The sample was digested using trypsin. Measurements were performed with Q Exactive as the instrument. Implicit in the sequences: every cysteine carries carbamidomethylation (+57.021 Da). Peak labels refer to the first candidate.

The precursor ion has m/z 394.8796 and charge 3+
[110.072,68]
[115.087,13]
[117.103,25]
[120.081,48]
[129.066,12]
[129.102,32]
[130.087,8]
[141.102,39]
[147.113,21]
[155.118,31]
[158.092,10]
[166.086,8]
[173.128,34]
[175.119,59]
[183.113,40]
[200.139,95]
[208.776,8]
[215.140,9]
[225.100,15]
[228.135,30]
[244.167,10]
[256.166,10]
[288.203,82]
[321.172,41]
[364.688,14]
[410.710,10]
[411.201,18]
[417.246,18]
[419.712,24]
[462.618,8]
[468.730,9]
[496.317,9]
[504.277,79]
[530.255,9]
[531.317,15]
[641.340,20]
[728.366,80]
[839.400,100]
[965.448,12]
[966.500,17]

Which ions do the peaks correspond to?
  175.119 y1 +R
  288.203 y2 +L
  417.246 y3 +E
  504.277 y4 +S
  641.340 y5 +H
  321.172 y5++
  728.366 y6 +S
  364.688 y6++
  228.135 b2 +NI
  158.092 y1-NH3
  839.400 y7-NH3
  419.712 y7-H2O++
  200.139 a2
  225.100 SH internal
  110.072 immonium H

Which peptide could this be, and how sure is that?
{"NIVQSHSELR": "high, 99%"}